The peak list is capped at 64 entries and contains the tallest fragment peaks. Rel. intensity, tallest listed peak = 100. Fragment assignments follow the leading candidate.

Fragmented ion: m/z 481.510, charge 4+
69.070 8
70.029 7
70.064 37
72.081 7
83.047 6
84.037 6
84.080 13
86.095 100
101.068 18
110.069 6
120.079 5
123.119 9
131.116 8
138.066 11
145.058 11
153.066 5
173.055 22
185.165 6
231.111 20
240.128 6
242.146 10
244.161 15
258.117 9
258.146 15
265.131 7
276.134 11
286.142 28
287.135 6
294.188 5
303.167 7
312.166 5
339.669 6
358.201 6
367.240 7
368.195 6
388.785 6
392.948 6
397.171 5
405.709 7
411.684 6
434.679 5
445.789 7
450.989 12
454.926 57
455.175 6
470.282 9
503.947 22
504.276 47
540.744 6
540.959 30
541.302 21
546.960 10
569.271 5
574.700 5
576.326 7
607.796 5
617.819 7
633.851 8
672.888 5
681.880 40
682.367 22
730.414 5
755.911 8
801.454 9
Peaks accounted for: 244.16 (y2) | 730.41 (y6) | 801.45 (y7) | 681.88 (y12++) | 454.93 (y12+++) | 503.95 (y13+++) | 173.06 (b2) | 286.14 (b3) | 672.89 (y12-H2O++) | 397.17 (b4-NH3) | 258.15 (a3) | 276.13 (internal QF) | 70.06 (P immonium) | 72.08 (V immonium) | 84.08 (K-NH3 immonium) | 86.10 (L/I immonium) | 110.07 (H immonium) | 120.08 (F immonium)
Matches: {"DGIQFPDVIHAFKPNPK": "90%"}
Modified residues: none
Molecular formula: C90H135N23O24
Calculated monoisotopic mass: 1922.0050 Da
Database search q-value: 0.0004
From protein: Catalase (A0A6G8IRL7)
Observed mass: 1922.011 Da
Order not shown by the fragments: D1-G2, P6-H10, F12-N15, P16-K17

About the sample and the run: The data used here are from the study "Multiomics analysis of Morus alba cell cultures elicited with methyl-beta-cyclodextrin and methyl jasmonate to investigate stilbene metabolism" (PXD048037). Organism(s): Morus alba. Proteins were digested with trypsin. These are CID spectra acquired on 6550 iFunnel Q-TOF LC/MS.